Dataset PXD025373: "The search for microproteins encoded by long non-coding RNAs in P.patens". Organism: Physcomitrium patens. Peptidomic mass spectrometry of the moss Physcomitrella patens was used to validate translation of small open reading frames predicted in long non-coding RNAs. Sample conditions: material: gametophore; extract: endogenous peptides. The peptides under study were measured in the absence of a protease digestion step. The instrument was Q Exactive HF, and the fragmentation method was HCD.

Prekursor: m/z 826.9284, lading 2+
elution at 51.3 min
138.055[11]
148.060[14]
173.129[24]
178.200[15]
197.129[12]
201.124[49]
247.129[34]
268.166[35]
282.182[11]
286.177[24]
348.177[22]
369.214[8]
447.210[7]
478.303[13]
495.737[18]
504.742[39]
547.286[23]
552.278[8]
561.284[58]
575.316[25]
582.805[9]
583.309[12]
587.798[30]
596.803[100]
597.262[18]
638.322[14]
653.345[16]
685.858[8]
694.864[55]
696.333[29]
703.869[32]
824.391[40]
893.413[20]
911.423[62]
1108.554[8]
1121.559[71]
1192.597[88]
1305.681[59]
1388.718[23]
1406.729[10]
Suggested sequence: TDGSHVVQSPIAITVE (prob. 99%)
PTMs: none
Monoisotopic mass: 1651.8417 Da
Share of listed intensity explained: 87%
Cleavages seen: 10 of 15
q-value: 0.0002
Taxon: Physcomitrium patens
Measured neutral mass: 1651.842 Da
Order not shown by the fragments: T1-V6
Peak annotations: 148.060 y1+ | 173.129 internal TV-CO | 201.124 internal TV | 247.129 y2+ | 268.166 internal AIT-H2O | 282.182 internal PIA | 286.177 internal AIT | 348.177 y3+ | 369.214 internal SPIA | 447.210 b9-H2O++ | 495.737 b10-H2O++ | 504.742 b10++ | 552.278 b11-H2O++ | 561.284 b11++ | 587.798 b12-H2O++ | 596.803 b12++ | 597.262 b6+ | 653.345 b13++ | 694.864 b14-H2O++ | 696.333 b7+ | 703.869 b14++ | 824.391 b8+ | 893.413 b9-H2O+ | 911.423 b9+ | 1121.559 b11+ | 1192.597 b12+ | 1305.681 b13+ | 1388.718 b14-H2O+ | 1406.729 b14+